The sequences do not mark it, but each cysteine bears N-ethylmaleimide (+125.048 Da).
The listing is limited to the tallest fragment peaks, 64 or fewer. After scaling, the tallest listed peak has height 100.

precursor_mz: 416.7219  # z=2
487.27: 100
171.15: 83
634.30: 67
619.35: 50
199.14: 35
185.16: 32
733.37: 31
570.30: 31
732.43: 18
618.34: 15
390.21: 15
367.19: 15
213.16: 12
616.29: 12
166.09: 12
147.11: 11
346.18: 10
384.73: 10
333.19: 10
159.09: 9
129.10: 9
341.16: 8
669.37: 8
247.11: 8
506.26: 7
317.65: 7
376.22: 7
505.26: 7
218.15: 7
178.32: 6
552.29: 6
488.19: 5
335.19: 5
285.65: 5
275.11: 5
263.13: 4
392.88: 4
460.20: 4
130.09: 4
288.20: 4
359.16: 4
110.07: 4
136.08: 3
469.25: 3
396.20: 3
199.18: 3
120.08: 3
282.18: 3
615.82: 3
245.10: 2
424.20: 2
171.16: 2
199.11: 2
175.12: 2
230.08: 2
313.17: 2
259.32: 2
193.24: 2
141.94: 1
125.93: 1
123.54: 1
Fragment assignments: y(1)-18 (129.10), y(1)-17 (130.09), y(1) (147.11), imm(W) (159.09), a(2) (171.15), b(2) (199.14), int. M[Oxidation]P (245.10), int. VM[Oxidation] (247.11), b(3)-64 (282.18), y(5)-64^2+ (285.65), y(5)^2+ (317.65), y(2) (333.19), y(6)-64^2+ (335.19), int. PGW (341.16), b(3) (346.18), y(6)^2+ (367.19), precursor-64^2+ (384.73), y(3) (390.21), y(4)-18 (469.25), y(4) (487.27), int. M[Oxidation]PGW (488.19), y(5)-64 (570.30), y(5) (634.30), y(6)-64 (669.37), y(6) (733.37)
Peptide candidates: {"VVM[Oxidation]PGWK": "99%"}
PTMs: oxidation on M3
Molecular formula: C39H61N9O9S
Monoisotopic mass: 831.4313 Da
Error: -2.5 ppm
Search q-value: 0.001
Measured neutral mass: 831.429 Da

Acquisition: Organisms in this study: Yarrowia lipolytica and Rhodotorula toruloides. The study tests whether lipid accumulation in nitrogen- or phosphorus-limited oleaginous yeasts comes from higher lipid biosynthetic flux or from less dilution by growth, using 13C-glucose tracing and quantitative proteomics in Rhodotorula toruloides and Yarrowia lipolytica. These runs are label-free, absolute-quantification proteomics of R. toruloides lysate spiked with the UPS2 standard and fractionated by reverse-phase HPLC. Experimental condition: strain: IFO0880; material: cells; method: label-free data-dependent acquisition, Orbitrap Fusion Lumos. Protease: trypsin. Which fragmentation method? HCD.